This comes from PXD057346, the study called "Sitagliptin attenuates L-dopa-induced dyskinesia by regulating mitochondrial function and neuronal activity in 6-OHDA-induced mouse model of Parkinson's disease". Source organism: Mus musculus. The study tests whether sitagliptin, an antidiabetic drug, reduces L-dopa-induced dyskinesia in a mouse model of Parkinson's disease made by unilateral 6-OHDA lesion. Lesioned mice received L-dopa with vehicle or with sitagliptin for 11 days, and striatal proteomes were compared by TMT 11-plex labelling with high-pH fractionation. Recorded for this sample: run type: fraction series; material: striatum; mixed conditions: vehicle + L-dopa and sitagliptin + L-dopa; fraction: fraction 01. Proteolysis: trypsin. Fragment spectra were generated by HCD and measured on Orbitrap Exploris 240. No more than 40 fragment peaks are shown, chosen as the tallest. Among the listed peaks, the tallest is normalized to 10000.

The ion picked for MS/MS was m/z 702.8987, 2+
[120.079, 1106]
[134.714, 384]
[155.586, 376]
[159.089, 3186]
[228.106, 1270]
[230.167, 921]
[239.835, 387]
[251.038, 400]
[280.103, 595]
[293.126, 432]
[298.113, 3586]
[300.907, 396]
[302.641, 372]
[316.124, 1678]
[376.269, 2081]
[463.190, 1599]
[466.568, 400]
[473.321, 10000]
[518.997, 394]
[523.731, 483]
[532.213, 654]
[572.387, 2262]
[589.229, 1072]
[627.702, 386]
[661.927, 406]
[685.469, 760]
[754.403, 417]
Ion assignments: [(376.27, "y1 +K(tmt)"), (473.32, "y2 +P"), (572.39, "y3 +V"), (685.47, "y4 +L"), (316.12, "b2 +(ac)-SW"), (463.19, "b3 +F"), (298.11, "b2-H2O"), (532.21, "b4-H2O"), (589.23, "b5-H2O"), (120.08, "imm. F"), (159.09, "imm. W"), (230.17, "tag ion")]
Putative peptide: (ac)-SWFSGLLVPK(tmt), probability 99%
Elemental formula: C66[13C]4H106N13[15N]O16
Theoretical neutral mass: 1403.8016 Da
Share of listed intensity explained: 80%
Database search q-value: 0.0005
Protein: Adenylate cyclase type 6 (Adcy6, Q01341)
Residues: 2-11
Protein's organism: Mus musculus
Observed mass: 1403.783 Da
Residues whose order the peaks leave open: S1-W2, S4-L6